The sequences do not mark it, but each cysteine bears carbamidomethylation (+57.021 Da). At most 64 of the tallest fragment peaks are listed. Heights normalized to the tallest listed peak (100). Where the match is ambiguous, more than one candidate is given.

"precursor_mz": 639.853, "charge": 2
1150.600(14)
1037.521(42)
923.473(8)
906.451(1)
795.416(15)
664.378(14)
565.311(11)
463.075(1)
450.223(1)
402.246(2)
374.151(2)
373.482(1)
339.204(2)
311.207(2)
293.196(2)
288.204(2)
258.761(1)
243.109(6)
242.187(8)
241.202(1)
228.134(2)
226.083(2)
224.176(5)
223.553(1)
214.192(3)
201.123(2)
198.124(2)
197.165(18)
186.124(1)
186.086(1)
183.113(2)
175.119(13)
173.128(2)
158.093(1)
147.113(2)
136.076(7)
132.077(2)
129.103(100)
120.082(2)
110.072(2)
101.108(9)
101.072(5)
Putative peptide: KINQMVYNLR, confident
Mods: none | Calculated mass: 1277.6914 Da | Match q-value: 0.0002 | From protein: histidine kinase (SMACR_00616, A0A8S8ZHC5) | Protein's organism: Sordaria macrospora | Measured neutral mass: 1277.691 Da
What each peak is:
101.072 → Imm-Q
101.108 → a1
136.076 → Imm-Y
158.093 → y1-NH3
175.119 → y1
214.192 → a2
224.176 → b2-H2O
228.134 → int IN
242.187 → b2
243.109 → int NQ
288.204 → y2
339.204 → b3-NH3
374.151 → int NQM
402.246 → y3
565.311 → y4
664.378 → y5
795.416 → y6
906.451 → y7-NH3
923.473 → y7
1037.521 → y8
1150.600 → y9

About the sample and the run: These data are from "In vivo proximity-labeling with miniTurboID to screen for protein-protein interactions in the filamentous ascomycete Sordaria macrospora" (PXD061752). The sample was prepared from Sordaria macrospora. The sample: material: mycelium, biotin affinity-enriched proteins; medium: Biomalt maize medium. The protein sample was treated with trypsin for digestion. Note that the instrument was Q Exactive HF. These are deconvoluted peaks, so an ion of higher charge, the precursor included, can appear at its 1+ m/z.